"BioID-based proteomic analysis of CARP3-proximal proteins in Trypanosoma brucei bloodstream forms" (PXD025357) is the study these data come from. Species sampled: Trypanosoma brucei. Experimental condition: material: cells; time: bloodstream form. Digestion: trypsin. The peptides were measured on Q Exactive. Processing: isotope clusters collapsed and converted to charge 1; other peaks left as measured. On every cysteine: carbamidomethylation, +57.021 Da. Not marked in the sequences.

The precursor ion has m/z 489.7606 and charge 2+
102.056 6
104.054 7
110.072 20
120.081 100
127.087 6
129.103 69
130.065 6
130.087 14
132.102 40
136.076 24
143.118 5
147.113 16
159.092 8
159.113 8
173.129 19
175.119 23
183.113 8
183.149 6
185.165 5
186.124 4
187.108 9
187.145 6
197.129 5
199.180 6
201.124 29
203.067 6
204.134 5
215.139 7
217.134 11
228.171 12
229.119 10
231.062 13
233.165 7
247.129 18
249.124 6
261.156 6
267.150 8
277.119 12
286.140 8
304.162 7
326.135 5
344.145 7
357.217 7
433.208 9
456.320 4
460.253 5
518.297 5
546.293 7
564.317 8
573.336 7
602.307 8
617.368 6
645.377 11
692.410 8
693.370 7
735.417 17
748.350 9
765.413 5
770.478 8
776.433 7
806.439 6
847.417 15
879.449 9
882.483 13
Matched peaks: y1 132.102; y2 247.129; y7 879.449; b2 228.171; b3 357.217; b5 617.368; b7 847.417; y2-H2O 229.119; y3-H2O 344.145; internal KEFL 518.297; immonium E 102.056; immonium F 120.081
Candidate: VKEFLDDL
Match confidence: 99%
Lower-ranked matches: none in contention
Modified residues: none
Error: -0.3 ppm
Protein's organism: Trypanosoma brucei
Precursor neutral mass: 977.507 Da
Order not shown by the fragments: F4-L5